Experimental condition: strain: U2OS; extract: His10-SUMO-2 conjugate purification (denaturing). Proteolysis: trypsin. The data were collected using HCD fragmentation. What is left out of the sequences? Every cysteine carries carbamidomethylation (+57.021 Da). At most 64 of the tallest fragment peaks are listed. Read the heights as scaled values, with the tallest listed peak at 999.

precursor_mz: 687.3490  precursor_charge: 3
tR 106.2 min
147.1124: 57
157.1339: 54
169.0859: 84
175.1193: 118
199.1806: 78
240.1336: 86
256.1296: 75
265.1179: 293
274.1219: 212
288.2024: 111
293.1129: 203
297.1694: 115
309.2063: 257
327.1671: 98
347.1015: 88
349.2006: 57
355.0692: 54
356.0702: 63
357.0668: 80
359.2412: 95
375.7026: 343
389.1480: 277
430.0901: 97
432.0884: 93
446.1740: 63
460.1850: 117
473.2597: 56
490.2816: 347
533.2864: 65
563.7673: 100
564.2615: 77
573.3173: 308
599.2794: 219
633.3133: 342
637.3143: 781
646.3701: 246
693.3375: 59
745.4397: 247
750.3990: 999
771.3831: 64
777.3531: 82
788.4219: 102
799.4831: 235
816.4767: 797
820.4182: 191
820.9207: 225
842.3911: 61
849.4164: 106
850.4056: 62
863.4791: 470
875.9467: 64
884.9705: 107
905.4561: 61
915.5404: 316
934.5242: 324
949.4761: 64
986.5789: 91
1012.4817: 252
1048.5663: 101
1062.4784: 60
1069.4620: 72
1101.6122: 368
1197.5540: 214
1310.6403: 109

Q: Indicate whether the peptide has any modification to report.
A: Yes, this peptide carries oxidation on M13.

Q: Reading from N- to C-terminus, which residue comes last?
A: Arginine, symbol R.

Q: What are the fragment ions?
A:
- 175.1193: y1
- 288.2024: y2
- 359.2412: y3
- 490.2816: y4
- 637.3143: y5
- 750.3990: y6
- 375.7026: y6++
- 863.4791: y7
- 934.5242: y8
- 1048.5663: y9
- 820.4182: y14++
- 293.1129: b2
- 849.4164: b7
- 1012.4817: b8
- 563.7673: b9++
- 1197.5540: b10
- 599.2794: b10++
- 1310.6403: b11
- 473.2597: y4-NH3
- 573.3173: y5-CH4SO
- 799.4831: y7-CH4SO
- 788.4219: y14-CH4SO++
- 875.9467: y15-NH3++
- 842.3911: b14-H2O++
- 265.1179: a2
- 820.9207: y14++ isotope

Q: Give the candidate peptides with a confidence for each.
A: {"YEKPPFSYNALIM(ox)MAIR": 0.98}

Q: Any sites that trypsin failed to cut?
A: Zero missed sites.

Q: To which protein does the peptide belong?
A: Forkhead box protein G1 (FOXG1, P55316), residues 179 to 195.